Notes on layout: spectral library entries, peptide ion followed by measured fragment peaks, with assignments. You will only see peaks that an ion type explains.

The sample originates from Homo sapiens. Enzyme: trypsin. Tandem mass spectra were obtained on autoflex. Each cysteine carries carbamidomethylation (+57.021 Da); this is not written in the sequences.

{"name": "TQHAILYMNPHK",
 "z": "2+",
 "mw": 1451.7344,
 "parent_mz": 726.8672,
 "mz_array": [381.221,438.205,551.297,664.373,667.850,789.370,827.442,885.418,902.460,958.480,1015.537],
 "intensity_array": [347,966,853,790,451,999,568,343,347,460,476],
 "assignment": ["y3","b4","b5","b6","y11-NH3++","y6","b7","y7-NH3","y7","b8","y8"]}
Match confidence: secure, 99%